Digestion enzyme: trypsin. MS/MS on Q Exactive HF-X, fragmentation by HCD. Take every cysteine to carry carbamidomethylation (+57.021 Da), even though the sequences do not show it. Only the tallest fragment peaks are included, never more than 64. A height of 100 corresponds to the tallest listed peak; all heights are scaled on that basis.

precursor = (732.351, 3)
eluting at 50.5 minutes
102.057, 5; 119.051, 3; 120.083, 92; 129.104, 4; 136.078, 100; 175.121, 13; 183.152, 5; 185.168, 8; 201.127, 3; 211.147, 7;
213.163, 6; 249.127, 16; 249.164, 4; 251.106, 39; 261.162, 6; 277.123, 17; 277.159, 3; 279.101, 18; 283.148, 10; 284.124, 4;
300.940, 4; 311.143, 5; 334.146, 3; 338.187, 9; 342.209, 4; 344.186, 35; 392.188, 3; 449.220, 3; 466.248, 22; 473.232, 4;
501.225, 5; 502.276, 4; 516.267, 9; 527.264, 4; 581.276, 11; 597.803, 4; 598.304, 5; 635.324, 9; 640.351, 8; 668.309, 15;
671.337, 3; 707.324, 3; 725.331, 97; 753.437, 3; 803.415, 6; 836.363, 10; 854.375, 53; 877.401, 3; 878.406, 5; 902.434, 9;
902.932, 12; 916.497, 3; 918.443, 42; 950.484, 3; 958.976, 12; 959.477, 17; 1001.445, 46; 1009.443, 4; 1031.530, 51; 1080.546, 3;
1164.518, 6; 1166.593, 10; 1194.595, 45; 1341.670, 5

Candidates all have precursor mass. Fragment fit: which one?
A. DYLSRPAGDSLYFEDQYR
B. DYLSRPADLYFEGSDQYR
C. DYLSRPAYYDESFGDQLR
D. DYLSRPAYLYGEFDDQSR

Best fit: B

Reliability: high, 99%
Ions assigned: imm(E) = 102.057, imm(F) = 120.083, imm(Y) = 136.078, y1 = 175.121, int(LS) = 201.127, int(FE-CO) = 249.127, int(YL-CO) = 249.164, a2 = 251.106, int(FE) = 277.123, int(YL) = 277.159, b2 = 279.101, int(YF-CO) = 283.148, int(YF) = 311.143, int(FEG) = 334.146, y2 = 338.187, b3 = 392.188, y3-NH3 = 449.220, y3 = 466.248, y8^2 = 501.225, b9^2 = 516.267, y4 = 581.276, b10^2 = 597.803, b10^2 M+1 = 598.304, b5 = 635.324, y5 = 668.309, b11^2 = 671.337, y6-H2O = 707.324, y6 = 725.331, b7 = 803.415, y7-H2O = 836.363, y7 = 854.375, y15^2 = 902.434, y15^2 M+1 = 902.932, b8 = 918.443, y16^2 = 958.976, y16^2 M+1 = 959.477, y8 = 1001.445, b9 = 1031.530, y9 = 1164.518, a10 = 1166.593, b10 = 1194.595, b11 = 1341.670